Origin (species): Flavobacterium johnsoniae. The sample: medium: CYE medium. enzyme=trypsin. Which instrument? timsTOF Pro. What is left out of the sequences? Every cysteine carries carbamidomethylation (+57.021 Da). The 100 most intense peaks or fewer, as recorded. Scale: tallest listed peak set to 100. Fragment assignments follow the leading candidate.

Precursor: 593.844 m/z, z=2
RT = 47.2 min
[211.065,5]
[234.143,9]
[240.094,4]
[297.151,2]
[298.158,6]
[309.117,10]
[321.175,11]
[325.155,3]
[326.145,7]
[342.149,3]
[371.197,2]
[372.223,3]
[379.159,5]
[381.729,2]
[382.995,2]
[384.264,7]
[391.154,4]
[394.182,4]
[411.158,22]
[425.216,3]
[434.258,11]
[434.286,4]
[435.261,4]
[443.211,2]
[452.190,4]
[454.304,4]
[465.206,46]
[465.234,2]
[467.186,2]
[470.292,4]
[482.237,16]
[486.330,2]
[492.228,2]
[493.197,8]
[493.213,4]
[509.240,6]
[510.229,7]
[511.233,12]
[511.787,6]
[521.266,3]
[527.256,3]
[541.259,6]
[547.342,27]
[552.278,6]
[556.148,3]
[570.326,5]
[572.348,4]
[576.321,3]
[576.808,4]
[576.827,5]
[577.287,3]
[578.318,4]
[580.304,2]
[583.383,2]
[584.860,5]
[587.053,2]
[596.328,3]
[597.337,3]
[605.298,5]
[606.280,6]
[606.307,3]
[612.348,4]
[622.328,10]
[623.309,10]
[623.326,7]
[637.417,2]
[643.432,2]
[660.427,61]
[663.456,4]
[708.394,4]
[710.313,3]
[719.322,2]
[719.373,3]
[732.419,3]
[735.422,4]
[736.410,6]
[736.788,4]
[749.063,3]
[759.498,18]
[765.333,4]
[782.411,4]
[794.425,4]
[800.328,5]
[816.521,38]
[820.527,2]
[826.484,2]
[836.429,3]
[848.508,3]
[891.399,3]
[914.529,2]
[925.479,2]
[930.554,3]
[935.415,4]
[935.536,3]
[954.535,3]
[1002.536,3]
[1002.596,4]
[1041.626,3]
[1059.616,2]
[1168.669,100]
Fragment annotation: 234.14 [y2] | 240.09 [b3-NH3] | 321.18 [y3] | 411.16 [b5-NH3] | 434.26 [y4] | 435.26 [y4+i] | 509.24 [b6-H2O] | 510.23 [b6-NH3] | 527.26 [b6] | 547.34 [y5] | 622.33 [b7-H2O] | 623.31 [b7-NH3] | 623.33 [b7-H2O+i] | 660.43 [y6] | 735.42 [b8-H2O] | 736.41 [b8-NH3] | 759.50 [y7] | 816.52 [y8] | 848.51 [b9-H2O] | 930.55 [y9] | 935.54 [b10-H2O]
Candidates:
#1 QGANGVILLSSK - confident
Molecular formula: C51H91N15O17 | Intensity explained: 37% | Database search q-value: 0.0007 | Neutral mass: 1185.673 Da | Termini: one end was not made by the enzyme